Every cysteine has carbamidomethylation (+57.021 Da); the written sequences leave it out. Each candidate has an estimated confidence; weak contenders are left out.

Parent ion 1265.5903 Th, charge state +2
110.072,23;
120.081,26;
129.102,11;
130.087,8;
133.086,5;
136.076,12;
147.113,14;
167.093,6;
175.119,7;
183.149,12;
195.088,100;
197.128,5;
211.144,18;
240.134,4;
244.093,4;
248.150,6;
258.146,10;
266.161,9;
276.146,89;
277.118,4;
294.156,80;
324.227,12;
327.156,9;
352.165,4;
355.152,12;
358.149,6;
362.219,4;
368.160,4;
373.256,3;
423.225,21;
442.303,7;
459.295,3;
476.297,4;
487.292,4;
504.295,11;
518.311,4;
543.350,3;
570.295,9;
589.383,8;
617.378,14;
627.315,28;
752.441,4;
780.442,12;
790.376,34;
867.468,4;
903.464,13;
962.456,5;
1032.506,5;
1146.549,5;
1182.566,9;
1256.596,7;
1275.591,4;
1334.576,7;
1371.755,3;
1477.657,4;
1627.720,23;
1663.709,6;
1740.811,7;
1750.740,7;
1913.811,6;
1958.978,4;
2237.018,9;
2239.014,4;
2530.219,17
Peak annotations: y1 +K = 147.113, y3 +FE = 423.225, y4 +F = 570.295, y5 +G = 627.315, y6 +Y = 790.376, y7 +I = 903.464, y8 +E = 1032.506, y9 +N = 1146.549, y10 +E = 1275.591, y12 +SD = 1477.657, y14 +GE = 1663.709, y15 +S = 1750.740, y16 +Y = 1913.811, y19 +PLL = 2237.018, b2 +HG = 195.088, b3 +V = 294.156, b5 +PL = 504.295, b6 +L = 617.378, b7 +Y = 780.442, b8 +S = 867.468, b15 = 1627.720, b16 +I = 1740.811, y1-H2O = 129.102, y1-NH3 = 130.087, y2-H2O = 258.146, b3-H2O = 276.146, a2 = 167.093, a3 = 266.161, a5 = 476.297, a6 = 589.383, precursor-H2O++ = 1256.596, internal-PL-CO = 183.149, internal-VP = 197.128, internal-PL = 211.144, internal-EN = 244.093, internal-FE = 277.118, internal-PLL = 324.227, internal-GFF = 352.165, internal-YGF = 368.160, internal-PLLY = 487.292, imm H = 110.072, imm F = 120.081, imm Y = 136.076
Sequence: HGVPLLYSGESDENEIYGFFEK [99%]
Mods: none
Calculated mass: 2529.1700 Da
Mass error: -1.6 ppm
Intensity explained: 85%
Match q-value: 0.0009
Order not fixed by the main ion series: H1-G2, P4-L5, G9-E10, S11-D12, F20-E21

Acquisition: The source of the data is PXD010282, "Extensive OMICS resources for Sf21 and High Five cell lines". Species in the dataset: Spodoptera frugiperda and Trichoplusia ni. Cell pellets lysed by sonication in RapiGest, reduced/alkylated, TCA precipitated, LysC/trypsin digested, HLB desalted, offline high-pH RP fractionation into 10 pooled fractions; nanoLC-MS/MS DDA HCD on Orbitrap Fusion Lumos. Conditions of this sample: strain: Sf21; material: cells; extract: tryptic peptides, high pH reversed-phase prefractionated; method: MaxQuant Andromeda peak list, HCD FTMS. Cleavage enzyme: trypsin. Fragment m/z values are singly charged equivalents where a charge could be assigned, and as recorded otherwise.